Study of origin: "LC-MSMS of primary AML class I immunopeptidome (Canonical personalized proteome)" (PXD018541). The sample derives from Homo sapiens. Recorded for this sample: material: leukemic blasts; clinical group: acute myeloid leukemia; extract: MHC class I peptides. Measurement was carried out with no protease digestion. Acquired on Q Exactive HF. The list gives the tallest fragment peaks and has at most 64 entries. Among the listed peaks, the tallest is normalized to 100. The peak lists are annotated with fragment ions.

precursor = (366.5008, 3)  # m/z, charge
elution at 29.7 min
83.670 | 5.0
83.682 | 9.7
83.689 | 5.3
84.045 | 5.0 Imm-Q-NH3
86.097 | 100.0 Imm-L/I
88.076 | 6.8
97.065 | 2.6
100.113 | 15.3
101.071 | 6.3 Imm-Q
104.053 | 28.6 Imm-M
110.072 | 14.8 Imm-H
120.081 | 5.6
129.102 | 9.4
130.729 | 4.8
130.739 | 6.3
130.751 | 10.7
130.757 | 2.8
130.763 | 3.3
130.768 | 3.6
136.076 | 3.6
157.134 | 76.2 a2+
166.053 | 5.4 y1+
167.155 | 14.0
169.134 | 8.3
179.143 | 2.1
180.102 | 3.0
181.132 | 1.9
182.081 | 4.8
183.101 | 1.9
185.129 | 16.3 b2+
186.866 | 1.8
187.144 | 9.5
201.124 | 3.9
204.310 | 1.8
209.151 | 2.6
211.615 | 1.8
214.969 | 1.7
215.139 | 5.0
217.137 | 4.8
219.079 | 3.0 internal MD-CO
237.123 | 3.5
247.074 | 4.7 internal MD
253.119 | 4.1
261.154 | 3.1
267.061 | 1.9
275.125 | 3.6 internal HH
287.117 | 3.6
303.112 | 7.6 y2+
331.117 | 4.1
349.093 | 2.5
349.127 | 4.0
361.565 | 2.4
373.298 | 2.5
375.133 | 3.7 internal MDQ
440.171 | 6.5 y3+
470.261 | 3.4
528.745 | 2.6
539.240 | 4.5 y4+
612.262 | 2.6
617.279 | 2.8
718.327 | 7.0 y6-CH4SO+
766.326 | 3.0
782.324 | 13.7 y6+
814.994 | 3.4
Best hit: ALMDQVHHM[+15.9949] 99%
Modifications: oxidation on M9 | Molecular formula: C45H72N14O14S2 | Monoisotopic mass: 1096.4794 Da | Mass error: +1.1 ppm | Matched intensity: 59% | Cleavages seen: 6 of 8 | Protein: S100P-binding protein (S100PBP, Q96BU1) | Taxon: Homo sapiens | Order not fixed by the main ion series: A1-L2, D4-Q5